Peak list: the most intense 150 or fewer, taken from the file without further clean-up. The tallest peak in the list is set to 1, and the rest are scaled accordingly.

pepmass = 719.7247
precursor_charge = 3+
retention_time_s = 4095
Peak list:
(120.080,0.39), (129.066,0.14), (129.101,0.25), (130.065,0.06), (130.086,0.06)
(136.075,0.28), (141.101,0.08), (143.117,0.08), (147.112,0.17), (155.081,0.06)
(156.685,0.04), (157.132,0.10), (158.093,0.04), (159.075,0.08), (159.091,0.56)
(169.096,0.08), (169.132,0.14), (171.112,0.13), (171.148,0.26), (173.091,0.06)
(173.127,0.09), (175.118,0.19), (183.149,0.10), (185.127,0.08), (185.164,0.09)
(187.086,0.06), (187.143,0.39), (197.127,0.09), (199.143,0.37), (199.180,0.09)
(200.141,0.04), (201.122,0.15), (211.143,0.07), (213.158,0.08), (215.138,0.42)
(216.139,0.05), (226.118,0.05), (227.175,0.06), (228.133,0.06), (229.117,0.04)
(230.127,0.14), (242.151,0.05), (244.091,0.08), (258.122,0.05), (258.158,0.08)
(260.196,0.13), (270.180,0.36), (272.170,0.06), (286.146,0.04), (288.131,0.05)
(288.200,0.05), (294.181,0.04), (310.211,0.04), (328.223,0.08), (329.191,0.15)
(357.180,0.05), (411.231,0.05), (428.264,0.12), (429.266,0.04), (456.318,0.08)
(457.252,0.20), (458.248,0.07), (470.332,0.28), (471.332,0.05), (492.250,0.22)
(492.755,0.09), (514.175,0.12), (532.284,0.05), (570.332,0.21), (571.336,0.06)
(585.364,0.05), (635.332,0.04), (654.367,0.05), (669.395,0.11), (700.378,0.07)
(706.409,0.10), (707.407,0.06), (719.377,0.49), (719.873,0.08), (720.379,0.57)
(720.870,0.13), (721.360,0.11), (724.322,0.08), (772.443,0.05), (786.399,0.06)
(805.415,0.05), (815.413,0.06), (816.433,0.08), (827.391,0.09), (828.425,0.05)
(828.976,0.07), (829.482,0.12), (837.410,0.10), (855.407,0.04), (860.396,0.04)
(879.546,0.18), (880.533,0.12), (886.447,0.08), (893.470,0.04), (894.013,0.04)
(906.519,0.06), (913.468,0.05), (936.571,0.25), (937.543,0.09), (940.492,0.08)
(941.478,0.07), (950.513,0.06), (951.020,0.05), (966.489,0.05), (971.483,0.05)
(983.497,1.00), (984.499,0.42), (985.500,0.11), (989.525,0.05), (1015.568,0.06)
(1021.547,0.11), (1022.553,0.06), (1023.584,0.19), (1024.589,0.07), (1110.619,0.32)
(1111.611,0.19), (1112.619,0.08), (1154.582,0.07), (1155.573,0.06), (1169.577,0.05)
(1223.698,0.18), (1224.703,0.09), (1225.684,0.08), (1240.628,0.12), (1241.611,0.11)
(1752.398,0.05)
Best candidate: GAENEIGRIPVDSIYSPVLK
Reliability: 0.90
Modified residues: none; Calculated mass: 2156.1477 Da; Mass error: +2.1 ppm; Share of listed intensity explained: 12%; Bonds covered: 12 of 19; Observed mass: 2156.152 Da; Order not shown by the fragments: G1-A2, N4-E5, G7-R8, P10-V11, S13-I14, Y15-S16, P17-V18
Ions assigned: 136.075 = immonium Y, 129.101 = y1-H2O, 147.112 = y1, 129.066 = b2, 260.196 = y2, 829.482 = y15²⁺ M+1, 1021.547 = y9, 706.409 = y6, 827.391 = b8, 940.492 = b9, 456.318 = y4, 828.976 = y15²⁺, 1022.553 = y9 M+1, 906.519 = y8, 707.407 = y6 M+1, 130.086 = y1-NH3, 950.513 = y17²⁺, 772.443 = y14²⁺, 951.020 = y17²⁺ M+1

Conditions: Sample details: material: tomb wall material. Protease for the digest: trypsin. Instrument used: Orbitrap Exploris 480.